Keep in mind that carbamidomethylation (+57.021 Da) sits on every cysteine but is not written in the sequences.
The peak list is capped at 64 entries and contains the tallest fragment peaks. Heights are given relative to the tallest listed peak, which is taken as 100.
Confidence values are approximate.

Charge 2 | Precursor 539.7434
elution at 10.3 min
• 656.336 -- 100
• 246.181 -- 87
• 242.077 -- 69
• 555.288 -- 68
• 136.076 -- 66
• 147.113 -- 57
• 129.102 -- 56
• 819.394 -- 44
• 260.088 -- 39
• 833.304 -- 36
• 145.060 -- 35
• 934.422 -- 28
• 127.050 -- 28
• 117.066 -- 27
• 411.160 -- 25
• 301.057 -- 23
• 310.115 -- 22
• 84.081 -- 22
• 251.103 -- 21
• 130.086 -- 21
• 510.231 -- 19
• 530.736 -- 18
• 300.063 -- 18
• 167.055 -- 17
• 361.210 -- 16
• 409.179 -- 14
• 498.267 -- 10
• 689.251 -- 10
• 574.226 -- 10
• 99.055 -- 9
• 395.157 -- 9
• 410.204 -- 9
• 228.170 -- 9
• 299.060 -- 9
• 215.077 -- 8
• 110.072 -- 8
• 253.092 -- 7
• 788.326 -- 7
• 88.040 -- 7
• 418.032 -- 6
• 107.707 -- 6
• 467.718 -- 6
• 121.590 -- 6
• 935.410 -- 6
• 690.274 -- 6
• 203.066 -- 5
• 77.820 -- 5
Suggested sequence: GSDYTGHDVK - confident, 99%
Species: Nasonia vitripennis; Neutral mass: 1077.472 Da
Fragment assignments:
m/z 147.113: y1+
m/z 246.181: y2+
m/z 361.210: y3+
m/z 498.267: y4+
m/z 555.288: y5+
m/z 656.336: y6+
m/z 819.394: y7+
m/z 410.204: y7++
m/z 934.422: y8+
m/z 467.718: y8++
m/z 145.060: b2+
m/z 260.088: b3+
m/z 833.304: b8+
m/z 129.102: y1-H2O+
m/z 130.086: y1-NH3+
m/z 228.170: y2-H2O+
m/z 127.050: b2-H2O+
m/z 242.077: b3-H2O+
m/z 117.066: a2+
m/z 530.736: precursor-H2O++
m/z 203.066: internal-SD
m/z 253.092: internal-HD
m/z 310.115: internal-GHD
m/z 411.160: internal-TGHD
m/z 84.081: imm(K-NH3)
m/z 88.040: imm(D)
m/z 110.072: imm(H)
m/z 136.076: imm(Y)

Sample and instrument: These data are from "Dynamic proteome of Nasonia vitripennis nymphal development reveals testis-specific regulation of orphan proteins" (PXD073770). Origin (species): Nasonia vitripennis. Proteins were cut into peptides with trypsin. Acquisition instrument: Q Exactive HF.